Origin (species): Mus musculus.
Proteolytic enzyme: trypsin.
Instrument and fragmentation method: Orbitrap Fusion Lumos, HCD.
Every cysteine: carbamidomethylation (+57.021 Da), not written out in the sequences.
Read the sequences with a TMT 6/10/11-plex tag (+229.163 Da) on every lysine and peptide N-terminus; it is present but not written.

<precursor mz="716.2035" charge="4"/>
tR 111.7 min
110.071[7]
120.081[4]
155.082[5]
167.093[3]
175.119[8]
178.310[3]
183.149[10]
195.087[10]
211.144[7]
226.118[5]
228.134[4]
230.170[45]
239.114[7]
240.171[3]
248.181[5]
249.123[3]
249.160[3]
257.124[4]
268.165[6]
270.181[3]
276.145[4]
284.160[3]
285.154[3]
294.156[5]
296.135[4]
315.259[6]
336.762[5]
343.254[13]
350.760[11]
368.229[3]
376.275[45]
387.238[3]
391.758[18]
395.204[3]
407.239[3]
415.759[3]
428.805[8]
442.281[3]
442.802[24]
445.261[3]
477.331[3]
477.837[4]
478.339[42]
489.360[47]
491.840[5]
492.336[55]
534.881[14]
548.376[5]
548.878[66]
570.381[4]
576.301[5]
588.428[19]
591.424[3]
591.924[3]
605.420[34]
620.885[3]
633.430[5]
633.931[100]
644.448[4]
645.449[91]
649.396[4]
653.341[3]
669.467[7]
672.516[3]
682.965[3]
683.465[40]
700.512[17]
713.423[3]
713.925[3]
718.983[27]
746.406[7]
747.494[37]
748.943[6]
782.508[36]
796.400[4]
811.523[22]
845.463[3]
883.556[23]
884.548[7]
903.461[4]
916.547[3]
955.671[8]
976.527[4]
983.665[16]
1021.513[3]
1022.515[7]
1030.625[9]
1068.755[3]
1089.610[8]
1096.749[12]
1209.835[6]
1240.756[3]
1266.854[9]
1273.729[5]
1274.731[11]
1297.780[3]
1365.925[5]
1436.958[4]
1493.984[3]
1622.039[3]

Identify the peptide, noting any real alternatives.
1. LKPSVIIGVAGAGPLFTHGVIK (confidence 99%)

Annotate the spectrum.
- 110.071: Imm-H
- 120.081: Imm-F
- 155.082: internal GP
- 167.093: internal HG-CO
- 183.149: internal PL-CO
- 195.087: internal HG
- 211.144: internal PL
- 226.118: internal AGP
- 228.134: internal GVA
- 230.170: cleaved tag
- 239.114: internal TH
- 249.123: internal FT
- 257.124: internal AGAG
- 268.165: internal GPL
- 270.181: internal IGV
- 284.160: internal PSV
- 285.154: internal GVAG
- 294.156: internal HGV
- 296.135: internal THG
- 315.259: a1
- 343.254: b1
- 350.760: b2++
- 376.275: y1
- 391.758: y5++
- 395.204: internal THGV
- 407.239: internal HGVI
- 442.281: y6++
- 442.802: b4++
- 489.360: y2
- 492.336: b5++
- 548.878: b6++
- 588.428: y3
- 605.420: b7++
- 620.885: y9++
- 633.931: b8++
- 645.449: y4
- 649.396: y10++
- 653.341: internal PLFTHG
- 672.516: a2
- 683.465: b9++
- 700.512: b2
- 713.423: y12++
- 713.925: y12++ iso1
- 718.983: b10++
- 747.494: b11++
- 748.943: y13++
- 782.508: y5
- 811.523: b13++
- 883.556: y6
- 955.671: a5
- 983.665: b5
- 1030.625: y7
- 1068.755: a6
- 1096.749: b6
- 1209.835: b7
- 1240.756: y9
- 1266.854: b8
- 1297.780: y10
- 1365.925: b9
- 1436.958: b10
- 1493.984: b11
- 1622.039: b13

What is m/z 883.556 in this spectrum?
The signal at m/z 883.556 corresponds to y6, namely the last 6 residues (THGVIK), charge 1+.

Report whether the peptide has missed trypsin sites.
No.